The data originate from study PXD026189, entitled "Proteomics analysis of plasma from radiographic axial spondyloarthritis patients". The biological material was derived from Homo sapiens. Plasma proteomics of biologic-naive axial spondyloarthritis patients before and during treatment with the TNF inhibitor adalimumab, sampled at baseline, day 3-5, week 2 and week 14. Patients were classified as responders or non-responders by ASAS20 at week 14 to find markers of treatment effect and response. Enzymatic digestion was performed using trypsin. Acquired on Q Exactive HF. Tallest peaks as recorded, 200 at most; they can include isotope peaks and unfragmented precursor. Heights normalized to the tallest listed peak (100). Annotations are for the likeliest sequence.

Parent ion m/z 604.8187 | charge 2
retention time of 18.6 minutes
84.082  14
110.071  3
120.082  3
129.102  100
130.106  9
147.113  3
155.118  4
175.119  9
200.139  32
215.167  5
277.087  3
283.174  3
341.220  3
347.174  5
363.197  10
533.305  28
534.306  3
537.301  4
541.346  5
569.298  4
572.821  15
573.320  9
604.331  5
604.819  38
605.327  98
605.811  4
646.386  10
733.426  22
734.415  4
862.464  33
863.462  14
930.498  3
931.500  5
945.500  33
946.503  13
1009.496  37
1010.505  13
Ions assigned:
y1+ +R	175.119
y3+ +TS	363.197
y5+ +GI	533.305
y6+ +L	646.386
y7+ +S	733.426
y8+ +E	862.464
y9+ +M[Oxidation]	1009.496
y10++ +K	569.298
b2+ +AK	200.139
b3+ +M[Oxidation]	347.174
y9-CH4SO+	945.500
y10-CH4SO++	537.301
b3-CH4SO+	283.174
prec-CH4SO++	572.821
prec++	604.819
internal M[Oxidation]E	277.087
imm(K-NH3)	84.082
y5+ isotope	534.306
prec-CH4SO++ isotope	573.320
y8+ isotope	863.462
y9-CH4SO+ isotope	946.503
y9+ isotope	1010.505
Suggested sequence: AKM[Oxidation]ESLGITSR
Chance of being right: 0.99
Formula: C49H89N15O18S
Mass error: -0.2 ppm
Intensity explained: 58%
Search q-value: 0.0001
From protein: Complement component C8 alpha chain (C8A, P07357)
Protein positions: 360-370
Protein's organism: Homo sapiens
Precursor neutral mass: 1207.623 Da